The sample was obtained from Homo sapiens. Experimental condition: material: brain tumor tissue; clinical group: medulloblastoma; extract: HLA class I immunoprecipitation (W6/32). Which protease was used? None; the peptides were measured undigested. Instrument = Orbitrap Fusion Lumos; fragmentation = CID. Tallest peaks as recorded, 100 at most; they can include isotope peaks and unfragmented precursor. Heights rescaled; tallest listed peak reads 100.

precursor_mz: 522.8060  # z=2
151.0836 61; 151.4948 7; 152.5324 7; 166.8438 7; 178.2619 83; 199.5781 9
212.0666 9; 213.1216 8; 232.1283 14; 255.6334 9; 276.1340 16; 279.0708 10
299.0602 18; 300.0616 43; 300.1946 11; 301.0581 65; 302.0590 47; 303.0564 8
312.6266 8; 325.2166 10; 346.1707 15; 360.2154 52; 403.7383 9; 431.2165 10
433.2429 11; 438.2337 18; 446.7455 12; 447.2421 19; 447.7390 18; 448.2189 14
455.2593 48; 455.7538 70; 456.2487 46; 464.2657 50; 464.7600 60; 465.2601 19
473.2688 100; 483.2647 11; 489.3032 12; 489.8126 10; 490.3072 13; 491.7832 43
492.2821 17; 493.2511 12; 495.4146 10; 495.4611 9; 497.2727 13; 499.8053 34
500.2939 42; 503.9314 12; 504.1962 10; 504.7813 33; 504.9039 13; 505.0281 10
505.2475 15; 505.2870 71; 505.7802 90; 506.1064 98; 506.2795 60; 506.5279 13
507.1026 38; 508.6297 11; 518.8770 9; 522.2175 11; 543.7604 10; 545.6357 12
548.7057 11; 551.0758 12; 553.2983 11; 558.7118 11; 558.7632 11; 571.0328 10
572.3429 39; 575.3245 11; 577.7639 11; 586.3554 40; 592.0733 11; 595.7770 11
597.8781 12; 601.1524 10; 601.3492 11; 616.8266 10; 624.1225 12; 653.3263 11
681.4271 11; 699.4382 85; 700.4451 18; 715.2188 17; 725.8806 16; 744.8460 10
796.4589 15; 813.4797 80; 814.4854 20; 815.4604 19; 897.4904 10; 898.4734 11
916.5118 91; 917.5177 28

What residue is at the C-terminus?
V, that is, valine.

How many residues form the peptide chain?
9 residues in total.

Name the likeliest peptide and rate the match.
1. KTKDLLNNV (prob. 99%)

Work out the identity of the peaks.
y2 = 232.1283, y3 = 346.1707, y5 = 572.3429, y7 = 815.4604, y8 = 916.5118, b4 = 473.2688, b5 = 586.3554, b6 = 699.4382, b7 = 813.4797, b8++ = 464.2657, b2-NH3 = 213.1216, b4-H2O = 455.2593, b4-NH3 = 456.2487, b6-H2O = 681.4271, b7-NH3 = 796.4589, b8-NH3++ = 455.7538, b6 13C = 700.4451, b7 13C = 814.4854, y8 13C = 917.5177